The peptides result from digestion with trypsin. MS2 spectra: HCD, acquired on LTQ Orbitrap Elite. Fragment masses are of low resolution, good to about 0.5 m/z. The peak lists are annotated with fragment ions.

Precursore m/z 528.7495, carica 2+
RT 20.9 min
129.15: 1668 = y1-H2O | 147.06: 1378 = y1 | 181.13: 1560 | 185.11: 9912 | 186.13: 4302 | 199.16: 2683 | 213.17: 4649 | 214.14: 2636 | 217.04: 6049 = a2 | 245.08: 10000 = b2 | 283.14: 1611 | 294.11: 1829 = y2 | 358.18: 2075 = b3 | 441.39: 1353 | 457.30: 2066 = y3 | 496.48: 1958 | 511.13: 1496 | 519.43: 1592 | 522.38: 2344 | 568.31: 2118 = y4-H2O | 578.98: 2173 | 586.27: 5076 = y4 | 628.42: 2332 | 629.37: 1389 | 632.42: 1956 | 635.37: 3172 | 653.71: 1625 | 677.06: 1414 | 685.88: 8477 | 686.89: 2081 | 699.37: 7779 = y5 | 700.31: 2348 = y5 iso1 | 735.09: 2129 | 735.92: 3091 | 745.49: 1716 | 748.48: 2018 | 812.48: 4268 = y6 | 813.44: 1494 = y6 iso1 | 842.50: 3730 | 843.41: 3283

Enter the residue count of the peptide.
Number of residues: 8.

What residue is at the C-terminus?
Lysine, symbol K.

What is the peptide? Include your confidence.
DEIIEYM[Oxidation]K
Confidence: 99%

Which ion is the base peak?
The ion b2 accounts for m/z 245.08: the first 2 residues (DE), charge 1+.